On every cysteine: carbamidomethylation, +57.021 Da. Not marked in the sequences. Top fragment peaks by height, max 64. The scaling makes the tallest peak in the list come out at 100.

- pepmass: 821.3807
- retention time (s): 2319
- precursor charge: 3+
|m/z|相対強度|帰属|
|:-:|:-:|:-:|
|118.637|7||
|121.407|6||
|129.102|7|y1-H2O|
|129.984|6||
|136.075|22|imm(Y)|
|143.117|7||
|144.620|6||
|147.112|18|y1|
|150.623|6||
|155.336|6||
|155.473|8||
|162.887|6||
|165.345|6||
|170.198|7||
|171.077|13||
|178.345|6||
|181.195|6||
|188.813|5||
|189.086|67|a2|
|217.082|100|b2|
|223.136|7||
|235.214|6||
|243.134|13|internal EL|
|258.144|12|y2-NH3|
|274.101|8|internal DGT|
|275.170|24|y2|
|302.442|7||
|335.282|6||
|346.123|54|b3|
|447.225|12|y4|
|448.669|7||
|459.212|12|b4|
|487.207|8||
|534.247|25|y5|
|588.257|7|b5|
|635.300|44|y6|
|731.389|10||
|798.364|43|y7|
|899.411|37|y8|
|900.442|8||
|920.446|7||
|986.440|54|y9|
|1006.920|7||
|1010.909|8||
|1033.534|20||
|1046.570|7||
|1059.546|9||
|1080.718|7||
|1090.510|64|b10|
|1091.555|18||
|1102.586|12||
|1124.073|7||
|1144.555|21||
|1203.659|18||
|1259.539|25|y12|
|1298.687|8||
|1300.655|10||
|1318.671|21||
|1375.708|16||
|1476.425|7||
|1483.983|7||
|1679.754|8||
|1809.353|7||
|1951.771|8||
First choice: SEELEARFAGIDGTSTYTSGDQK
Chance of being right: 99%
Modified residues: none | Formula: C103H160N28O42 | Calculated mass: 2461.1245 Da | Mass error: -1.7 ppm | Protein: Transforming growth factor beta-2 proprotein (TGFB2, P61812) | Location: 243-265 | Stretches of unproven order: S1-E2, A6-G10, D12-T14, G20-D21

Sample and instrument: Sample from Homo sapiens. The protease used was trypsin. Method used for fragmentation: HCD.